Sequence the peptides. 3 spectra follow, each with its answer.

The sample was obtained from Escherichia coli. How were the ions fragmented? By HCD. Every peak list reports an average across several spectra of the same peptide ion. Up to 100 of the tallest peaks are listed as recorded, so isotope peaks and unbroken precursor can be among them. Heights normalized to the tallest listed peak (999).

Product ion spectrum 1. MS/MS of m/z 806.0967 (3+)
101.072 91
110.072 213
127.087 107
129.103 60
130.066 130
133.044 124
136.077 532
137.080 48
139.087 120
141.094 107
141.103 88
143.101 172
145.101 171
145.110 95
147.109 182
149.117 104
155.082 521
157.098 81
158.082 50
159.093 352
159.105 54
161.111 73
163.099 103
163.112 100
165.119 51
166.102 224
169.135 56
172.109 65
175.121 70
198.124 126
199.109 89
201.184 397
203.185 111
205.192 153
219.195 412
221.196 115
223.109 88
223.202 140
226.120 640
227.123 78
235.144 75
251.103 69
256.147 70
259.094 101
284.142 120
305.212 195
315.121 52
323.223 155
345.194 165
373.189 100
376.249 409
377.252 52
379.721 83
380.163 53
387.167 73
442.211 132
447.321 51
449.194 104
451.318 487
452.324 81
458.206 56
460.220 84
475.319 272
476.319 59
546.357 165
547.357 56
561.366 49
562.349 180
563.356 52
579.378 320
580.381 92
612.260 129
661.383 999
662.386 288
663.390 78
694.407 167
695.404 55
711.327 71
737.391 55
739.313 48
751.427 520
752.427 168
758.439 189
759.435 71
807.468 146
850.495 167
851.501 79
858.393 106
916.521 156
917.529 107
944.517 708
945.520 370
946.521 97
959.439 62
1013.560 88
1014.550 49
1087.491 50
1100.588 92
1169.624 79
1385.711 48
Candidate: (itraq8)-AVADPWPGAFSYVGN(deam)QK(itraq8) (0.99)
Assignments:
m/z 101.072: Imm-Q
m/z 127.087: int PG-CO
m/z 129.103: int VG-CO
m/z 136.077: Imm-Y
m/z 137.080: Imm-Y 13C
m/z 155.082: int PG
m/z 157.098: int VG
m/z 159.093: Imm-W
m/z 223.109: int SY-CO
m/z 226.120: int PGA
m/z 227.123: int PGA 13C
m/z 251.103: int SY
m/z 256.147: int PW-CO
m/z 284.142: int PW
m/z 305.212: intact tag
m/z 373.189: int PGAF
m/z 376.249: b1
m/z 377.252: b1 13C
m/z 447.321: a2
m/z 451.318: y1
m/z 452.324: y1 13C
m/z 460.220: int PGAFS
m/z 475.319: b2
m/z 476.319: b2 13C
m/z 546.357: b3
m/z 547.357: b3 13C
m/z 561.366: y2-H2O
m/z 562.349: y2-NH3
m/z 563.356: y2-NH3 13C
m/z 579.378: y2
m/z 580.381: y2 13C
m/z 661.383: b4
m/z 662.386: b4 13C
m/z 663.390: b4 13C2
m/z 694.407: y3
m/z 695.404: y3 13C
m/z 751.427: y4
m/z 752.427: y4 13C
m/z 758.439: b5
m/z 759.435: b5 13C
m/z 850.495: y5
m/z 851.501: y5 13C
m/z 916.521: a6
m/z 917.529: a6 13C
m/z 944.517: b6
m/z 945.520: b6 13C
m/z 946.521: b6 13C2
m/z 1013.560: y6
m/z 1014.550: y6 13C
m/z 1100.588: y7
m/z 1169.624: b9
m/z 1385.711: b11-H2O

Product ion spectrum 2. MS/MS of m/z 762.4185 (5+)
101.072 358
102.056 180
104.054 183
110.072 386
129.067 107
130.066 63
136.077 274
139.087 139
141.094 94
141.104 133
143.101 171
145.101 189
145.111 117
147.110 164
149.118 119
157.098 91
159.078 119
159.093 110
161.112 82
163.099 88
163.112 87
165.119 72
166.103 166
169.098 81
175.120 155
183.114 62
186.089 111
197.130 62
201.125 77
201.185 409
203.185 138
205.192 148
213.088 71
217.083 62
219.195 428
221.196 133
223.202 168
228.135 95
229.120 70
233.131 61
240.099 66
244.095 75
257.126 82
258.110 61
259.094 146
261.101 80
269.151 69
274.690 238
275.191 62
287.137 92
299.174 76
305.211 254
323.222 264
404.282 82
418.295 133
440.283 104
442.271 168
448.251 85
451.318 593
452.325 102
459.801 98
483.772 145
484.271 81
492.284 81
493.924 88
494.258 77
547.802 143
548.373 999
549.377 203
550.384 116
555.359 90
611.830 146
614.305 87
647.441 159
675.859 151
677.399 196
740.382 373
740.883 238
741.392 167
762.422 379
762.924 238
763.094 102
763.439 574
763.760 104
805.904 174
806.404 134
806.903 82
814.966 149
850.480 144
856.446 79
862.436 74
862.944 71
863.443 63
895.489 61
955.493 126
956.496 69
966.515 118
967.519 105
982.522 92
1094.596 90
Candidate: (itraq8)-HIGPDAAQQQEMLNAVGAQSLNALTGQIVPK(itraq8) (0.90)
Assignments:
m/z 101.072: Imm-Q
m/z 102.056: Imm-E
m/z 104.054: Imm-M
m/z 110.072: Imm-H
m/z 228.135: int AVG
m/z 257.126: int GAQ
m/z 258.110: int DAA
m/z 274.690: y2^2
m/z 275.191: y2^2 13C
m/z 287.137: int AQS
m/z 299.174: int LNA
m/z 305.211: intact tag
m/z 442.271: b1
m/z 448.251: b6^2
m/z 451.318: y1
m/z 452.325: y1 13C
m/z 483.772: b7^2
m/z 484.271: b7^2 13C
m/z 547.802: b8^2
m/z 548.373: y2
m/z 549.377: y2 13C
m/z 550.384: y2 13C2
m/z 555.359: b2
m/z 611.830: b9^2
m/z 647.441: y3
m/z 675.859: b10^2
m/z 740.382: b11^2
m/z 740.883: b11^2 13C
m/z 741.392: b11^2 13C2
m/z 762.422: prec^5
m/z 805.904: b12^2
m/z 806.404: b12^2 13C
m/z 806.903: b12^2 13C2
m/z 862.436: b13^2
m/z 862.944: b13^2 13C
m/z 863.443: b13^2 13C2
m/z 895.489: b6
m/z 1094.596: b8

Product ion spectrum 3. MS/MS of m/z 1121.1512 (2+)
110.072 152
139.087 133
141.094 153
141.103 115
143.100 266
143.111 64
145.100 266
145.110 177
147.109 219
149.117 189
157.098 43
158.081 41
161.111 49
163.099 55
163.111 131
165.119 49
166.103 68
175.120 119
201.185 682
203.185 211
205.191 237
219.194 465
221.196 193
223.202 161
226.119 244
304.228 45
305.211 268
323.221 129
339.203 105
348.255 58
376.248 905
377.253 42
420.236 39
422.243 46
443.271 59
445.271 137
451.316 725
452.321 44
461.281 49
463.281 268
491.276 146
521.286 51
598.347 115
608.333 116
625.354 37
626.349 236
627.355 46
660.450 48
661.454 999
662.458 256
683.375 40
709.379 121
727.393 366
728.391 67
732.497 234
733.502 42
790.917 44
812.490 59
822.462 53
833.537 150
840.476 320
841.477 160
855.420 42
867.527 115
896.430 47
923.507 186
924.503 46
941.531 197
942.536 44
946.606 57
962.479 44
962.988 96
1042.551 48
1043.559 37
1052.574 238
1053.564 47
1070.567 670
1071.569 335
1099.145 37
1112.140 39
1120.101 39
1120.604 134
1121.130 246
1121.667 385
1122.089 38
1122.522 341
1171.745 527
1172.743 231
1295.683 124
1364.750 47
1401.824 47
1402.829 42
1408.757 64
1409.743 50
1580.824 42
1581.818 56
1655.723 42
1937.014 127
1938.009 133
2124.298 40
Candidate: (itraq8)-ASYTLTEPQLTAPLK(itraq8) (0.99)
Assignments:
m/z 226.119: int PQ
m/z 305.211: intact tag
m/z 339.203: int PQL
m/z 348.255: a1
m/z 376.248: b1
m/z 377.253: b1 13C
m/z 445.271: b2-H2O
m/z 451.316: y1
m/z 452.321: y1 13C
m/z 463.281: b2
m/z 598.347: a3
m/z 608.333: b3-H2O
m/z 626.349: b3
m/z 627.355: b3 13C
m/z 661.454: y3
m/z 662.458: y3 13C
m/z 709.379: b4-H2O
m/z 727.393: b4
m/z 728.391: b4 13C
m/z 732.497: y4
m/z 733.502: y4 13C
m/z 812.490: a5
m/z 822.462: b5-H2O
m/z 833.537: y5
m/z 840.476: b5
m/z 841.477: b5 13C
m/z 923.507: b6-H2O
m/z 924.503: b6-H2O 13C
m/z 941.531: b6
m/z 942.536: b6 13C
m/z 946.606: y6
m/z 1052.574: b7-H2O
m/z 1053.564: b7-H2O 13C
m/z 1070.567: b7
m/z 1071.569: b7 13C
m/z 1112.140: prec-H2O^2
m/z 1171.745: y8
m/z 1172.743: y8 13C
m/z 1295.683: b9
m/z 1401.824: y10
m/z 1402.829: y10 13C
m/z 1408.757: b10
m/z 1409.743: b10 13C
m/z 1580.824: b12
m/z 1581.818: b12 13C